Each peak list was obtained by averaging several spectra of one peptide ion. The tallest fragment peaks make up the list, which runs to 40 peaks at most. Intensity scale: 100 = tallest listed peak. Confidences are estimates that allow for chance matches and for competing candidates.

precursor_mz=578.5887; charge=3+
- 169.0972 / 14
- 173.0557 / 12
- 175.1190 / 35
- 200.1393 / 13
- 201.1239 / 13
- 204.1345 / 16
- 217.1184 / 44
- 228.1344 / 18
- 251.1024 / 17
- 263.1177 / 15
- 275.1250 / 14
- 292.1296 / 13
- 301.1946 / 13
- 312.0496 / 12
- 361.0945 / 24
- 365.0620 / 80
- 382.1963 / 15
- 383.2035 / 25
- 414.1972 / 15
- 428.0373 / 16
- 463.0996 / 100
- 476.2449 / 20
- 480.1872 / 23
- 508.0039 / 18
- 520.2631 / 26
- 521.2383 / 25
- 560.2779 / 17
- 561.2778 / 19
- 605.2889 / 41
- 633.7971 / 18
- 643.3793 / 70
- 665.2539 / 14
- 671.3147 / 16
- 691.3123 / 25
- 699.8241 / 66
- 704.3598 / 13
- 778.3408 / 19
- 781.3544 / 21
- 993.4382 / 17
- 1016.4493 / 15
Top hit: GDYGGYKDDSGVHHLN
Match probability: 99%
Alternative assignments: none close
PTMs: none | Elemental formula: C74H104N22O27 | Intensity explained: 28% | Protein: 1,4-dihydroxy-2-naphthoyl-CoA synthase (menB, P0ABU0) | Order taken from the database: G1-D2, G5-K7, S10-V12, H14-N16
Peak labels:
mz,ion
173.0557,b2
228.1344,y2-H2O
382.1963,y7++
383.2035,y3
520.2631,y4
521.2383,y14+++
633.7971,y11-H2O++
671.3147,y12++
691.3123,y13-NH3++
699.8241,y13++
781.3544,y14++
993.4382,y9

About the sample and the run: Sample source (organism): Escherichia coli. The technique used to fragment the peptides was HCD.